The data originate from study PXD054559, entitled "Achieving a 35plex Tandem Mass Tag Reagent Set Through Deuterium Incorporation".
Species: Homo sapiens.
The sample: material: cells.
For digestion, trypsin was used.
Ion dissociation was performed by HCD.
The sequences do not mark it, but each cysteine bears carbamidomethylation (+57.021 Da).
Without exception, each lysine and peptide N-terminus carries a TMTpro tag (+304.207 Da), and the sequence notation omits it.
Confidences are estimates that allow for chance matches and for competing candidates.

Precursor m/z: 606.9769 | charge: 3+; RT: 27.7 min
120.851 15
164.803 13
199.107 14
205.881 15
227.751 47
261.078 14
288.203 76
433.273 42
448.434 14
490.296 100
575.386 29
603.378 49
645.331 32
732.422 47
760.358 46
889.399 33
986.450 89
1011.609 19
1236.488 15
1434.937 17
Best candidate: QGIETPEDQNDLR (0.99)
Mods: only the fixed ones
Molecular formula: C69[13C]7H124N20[15N]2O29
Theoretical neutral mass: 1817.9080 Da
Precursor error: +0.5 ppm
Intensity explained: 77%
Bonds covered: 9 of 12
Protein: Splicing factor 1 (SF1, Q15637)
Organism: Homo sapiens
Precursor neutral mass: 1817.909 Da
Peak identities: 288.203 is y2, 645.331 is y5, 760.358 is y6, 889.399 is y7, 986.450 is y8, 433.273 is b1, 490.296 is b2, 603.378 is b3, 732.422 is b4, 575.386 is a3, 199.107 is TP internal